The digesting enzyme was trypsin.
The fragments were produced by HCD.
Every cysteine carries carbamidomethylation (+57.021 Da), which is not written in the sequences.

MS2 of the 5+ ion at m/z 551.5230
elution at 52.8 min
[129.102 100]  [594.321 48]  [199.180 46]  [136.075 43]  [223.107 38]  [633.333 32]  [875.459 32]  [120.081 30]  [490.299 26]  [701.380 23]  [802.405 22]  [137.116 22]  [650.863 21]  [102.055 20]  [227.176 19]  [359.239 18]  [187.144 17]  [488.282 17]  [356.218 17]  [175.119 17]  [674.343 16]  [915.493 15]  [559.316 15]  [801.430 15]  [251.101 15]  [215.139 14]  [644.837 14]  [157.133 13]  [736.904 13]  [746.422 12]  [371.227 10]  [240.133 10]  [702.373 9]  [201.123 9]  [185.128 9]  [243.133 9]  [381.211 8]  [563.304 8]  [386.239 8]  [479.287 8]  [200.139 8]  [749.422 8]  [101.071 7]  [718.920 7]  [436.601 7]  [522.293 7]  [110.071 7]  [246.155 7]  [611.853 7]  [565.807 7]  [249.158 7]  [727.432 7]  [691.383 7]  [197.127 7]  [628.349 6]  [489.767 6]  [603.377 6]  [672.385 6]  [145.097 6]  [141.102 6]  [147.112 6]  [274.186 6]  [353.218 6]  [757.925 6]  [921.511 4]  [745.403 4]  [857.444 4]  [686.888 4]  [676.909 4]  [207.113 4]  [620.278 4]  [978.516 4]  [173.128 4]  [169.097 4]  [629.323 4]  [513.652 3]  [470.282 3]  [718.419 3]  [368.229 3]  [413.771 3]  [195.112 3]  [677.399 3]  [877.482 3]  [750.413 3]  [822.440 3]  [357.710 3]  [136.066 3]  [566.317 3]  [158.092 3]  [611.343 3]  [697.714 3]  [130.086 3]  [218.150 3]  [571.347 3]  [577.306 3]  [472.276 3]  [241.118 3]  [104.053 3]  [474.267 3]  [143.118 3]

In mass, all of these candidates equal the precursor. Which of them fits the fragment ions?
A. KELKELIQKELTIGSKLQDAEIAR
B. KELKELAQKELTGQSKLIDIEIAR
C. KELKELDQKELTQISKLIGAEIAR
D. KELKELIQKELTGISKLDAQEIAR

Result: A, KELKELIQKELTIGSKLQDAEIAR.

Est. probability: 99%
Peak assignments: Imm-Q = 101.071 | Imm-E = 102.055 | y1-NH3 = 158.092 | y1 = 175.119 | b2-H2O = 240.133 | b2-NH3 = 241.118 | y2 = 246.155 | b3-H2O = 353.218 | int(ELI) = 356.218 | y3 = 359.239 | b3 = 371.227 | int(IGSK) = 386.239 | int(KELT) = 472.276 | y4 = 488.282 | y9(2+) = 522.293 | y5 = 559.316 | y10(2+) = 565.807 | y11(2+) = 594.321 | b5-NH3 = 611.343 | b10-NH3(2+) = 611.853 | y12(2+) = 650.863 | y6 = 674.343 | b11(2+) = 676.909 | y13(2+) = 701.380 | b12-H2O(2+) = 718.419 | b12-NH3(2+) = 718.920 | b12(2+) = 727.432 | y14-NH3(2+) = 749.422 | y14(2+) = 757.925 | y7 = 802.405 | y15(2+) = 822.440 | y16-H2O(2+) = 877.482 | y8 = 915.493